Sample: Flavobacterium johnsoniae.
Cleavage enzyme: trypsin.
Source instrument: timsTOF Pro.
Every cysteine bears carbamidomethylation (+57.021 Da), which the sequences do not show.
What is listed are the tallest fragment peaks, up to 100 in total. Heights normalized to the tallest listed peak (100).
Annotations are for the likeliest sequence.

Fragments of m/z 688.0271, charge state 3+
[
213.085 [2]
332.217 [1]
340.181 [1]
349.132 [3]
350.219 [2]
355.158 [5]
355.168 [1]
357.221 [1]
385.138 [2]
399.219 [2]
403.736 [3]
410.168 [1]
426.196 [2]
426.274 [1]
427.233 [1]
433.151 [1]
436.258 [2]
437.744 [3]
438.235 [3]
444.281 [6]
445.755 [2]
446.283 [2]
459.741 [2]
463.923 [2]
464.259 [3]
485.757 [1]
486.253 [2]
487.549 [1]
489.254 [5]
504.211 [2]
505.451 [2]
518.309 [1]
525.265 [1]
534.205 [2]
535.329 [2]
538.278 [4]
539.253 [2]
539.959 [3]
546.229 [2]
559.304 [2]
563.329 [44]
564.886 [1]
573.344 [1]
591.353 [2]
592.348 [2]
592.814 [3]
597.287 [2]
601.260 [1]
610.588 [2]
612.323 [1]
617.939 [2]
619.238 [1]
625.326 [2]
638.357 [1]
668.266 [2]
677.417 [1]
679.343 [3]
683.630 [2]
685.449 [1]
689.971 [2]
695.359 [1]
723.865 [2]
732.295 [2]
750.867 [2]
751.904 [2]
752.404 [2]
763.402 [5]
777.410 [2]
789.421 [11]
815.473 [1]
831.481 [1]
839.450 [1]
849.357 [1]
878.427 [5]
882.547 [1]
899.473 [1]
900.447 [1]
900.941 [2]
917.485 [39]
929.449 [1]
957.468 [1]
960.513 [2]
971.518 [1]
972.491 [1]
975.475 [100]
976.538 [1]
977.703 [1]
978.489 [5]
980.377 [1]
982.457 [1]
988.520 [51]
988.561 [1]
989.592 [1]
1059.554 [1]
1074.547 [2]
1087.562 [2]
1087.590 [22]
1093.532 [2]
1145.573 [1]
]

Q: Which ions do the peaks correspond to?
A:
444.281: y4
591.353: y5 +F
763.402: y7 +GD
878.427: y8 +D
975.475: y9 +P
1074.547: y10 +V
1145.573: y11 +A
464.259: b4
563.329: b5 +V
789.421: b7 +PE
917.485: b8 +Q
988.520: b9 +A
1087.590: b10 +V
426.274: y4-H2O
573.344: y5-H2O
957.468: y9-H2O
899.473: b8-H2O
900.447: b8-NH3
485.757: b9-H2O 2+
486.253: b9-NH3 2+
213.085: int. PD
350.219: int. VHI
355.158: int. PEQ
385.138: int. PDGD
426.196: int. PEQA
525.265: int. PEQAV

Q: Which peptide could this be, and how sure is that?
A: NVHIVPEQAVPDGDFPTVK
Confidence in the match: confident
Alternatives: none in contention

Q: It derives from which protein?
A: Phosphoglucomutase (BKM63_01935, A0A1J7BZD9), residues 254 to 272; it is shared, with other genes numbering 1.

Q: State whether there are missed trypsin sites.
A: None were missed.

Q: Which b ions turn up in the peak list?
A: b4, b5, b7, b8, b9 and b10.

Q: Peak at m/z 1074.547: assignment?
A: m/z 1074.547 is due to y10, that is, the last 10 residues (VPDGDFPTVK), charge 1+.